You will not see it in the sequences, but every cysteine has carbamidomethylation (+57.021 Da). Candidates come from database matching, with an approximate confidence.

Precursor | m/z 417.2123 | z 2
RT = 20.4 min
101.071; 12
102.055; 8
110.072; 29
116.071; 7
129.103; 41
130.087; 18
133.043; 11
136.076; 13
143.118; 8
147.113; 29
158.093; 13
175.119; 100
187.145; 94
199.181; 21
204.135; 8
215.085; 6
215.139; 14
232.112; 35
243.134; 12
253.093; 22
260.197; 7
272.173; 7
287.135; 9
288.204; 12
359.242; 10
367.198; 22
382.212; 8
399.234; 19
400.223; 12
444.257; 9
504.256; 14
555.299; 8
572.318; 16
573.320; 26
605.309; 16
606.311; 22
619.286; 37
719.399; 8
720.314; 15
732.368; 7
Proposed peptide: TIDHYGK
Est. probability: 99%
Mods: none
Theoretical neutral mass: 832.4079 Da
Explained intensity: 41%
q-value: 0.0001
From protein: Short-chain dehydrogenease/reductase (692844, Q2F652)
Organism: Bombyx mori
Neutral mass: 832.410 Da
Order taken from the database: none
Peak assignments: 187.145 (a2), 129.103 (y1-H2O), 619.286 (y5), 110.072 (Imm-H), 147.113 (y1), 367.198 (y3), 130.087 (y1-NH3), 504.256 (y4), 215.139 (b2), 136.076 (Imm-Y), 204.135 (y2), 732.368 (y6)

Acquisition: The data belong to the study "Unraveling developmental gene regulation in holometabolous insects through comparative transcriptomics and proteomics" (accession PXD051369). Sample species: Bombyx mori. Recorded for this sample: material: whole animal; time: pupa, day 3 post-pupation; stage: pupa. enzyme=trypsin. For these measurements the instrument was Orbitrap Exploris 480 and fragmentation was done by HCD.